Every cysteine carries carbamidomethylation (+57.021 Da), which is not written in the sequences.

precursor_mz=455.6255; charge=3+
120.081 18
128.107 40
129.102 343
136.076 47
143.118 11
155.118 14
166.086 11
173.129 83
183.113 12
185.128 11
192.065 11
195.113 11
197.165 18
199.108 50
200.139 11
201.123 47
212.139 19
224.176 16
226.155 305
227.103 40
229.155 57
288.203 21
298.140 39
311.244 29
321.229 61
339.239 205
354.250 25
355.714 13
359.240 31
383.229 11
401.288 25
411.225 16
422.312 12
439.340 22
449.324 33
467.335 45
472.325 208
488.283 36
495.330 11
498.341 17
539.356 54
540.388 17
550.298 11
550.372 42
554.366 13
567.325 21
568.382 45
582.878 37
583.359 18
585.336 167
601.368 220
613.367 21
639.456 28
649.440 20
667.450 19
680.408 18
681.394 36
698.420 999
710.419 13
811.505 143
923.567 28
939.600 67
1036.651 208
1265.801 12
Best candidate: VTKPKIPEAIRL, 99%
Modified residues: none
Molecular formula: C63H113N17O16
Theoretical neutral mass: 1363.8551 Da
Precursor error: -0.3 ppm
Backbone bonds with an ion: 10 of 11
Source protein: Erlin (erl-1, A3QMC6)
Observed mass: 1363.855 Da
Peptide ends: one end was not made by the enzyme
Residues whose order the peaks leave open: R11-L12
Identified fragments: 288.203 is y2, 401.288 is y3, 472.325 is y4, 601.368 is y5, 698.420 is y6, 811.505 is y7, 939.600 is y8, 1036.651 is y9, 582.878 is y10^2, 1265.801 is y11, 201.123 is b2, 554.366 is b5, 667.450 is b6, 583.359 is y5-18, 680.408 is y6-18, 681.394 is y6-17, 183.113 is b2-18, 649.440 is b6-18, 173.129 is a2, 639.456 is a6, 185.128 is int AI, 199.108 is int PE-28, 226.155 is int KP, 227.103 is int PE, 298.140 is int PEA, 339.239 is int PKI, 354.250 is int KPK, 411.225 is int IPEA, 467.335 is int KPKI, 567.325 is int PEAIR

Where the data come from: Sample source (organism): Caenorhabditis elegans. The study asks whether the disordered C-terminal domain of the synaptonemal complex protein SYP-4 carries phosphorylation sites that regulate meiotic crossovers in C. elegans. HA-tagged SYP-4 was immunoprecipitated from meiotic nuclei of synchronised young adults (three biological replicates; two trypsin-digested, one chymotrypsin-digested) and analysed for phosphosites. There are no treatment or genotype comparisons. Conditions of this sample: strain: syp-4::ha(ie29); gfp::cosa-1(meIs8); genotype: HA-tagged SYP-4, GFP-tagged COSA-1; material: meiotic nuclei from germline; time: young adult (48 hours after L1); medium: peptone-enriched nematode growth medium with E. coli OP50; treatment: bait: anti-HA antibody (SYP-4::HA); extract: anti-HA immunoprecipitation, in-gel digestion. Protein cleavage by chymotrypsin.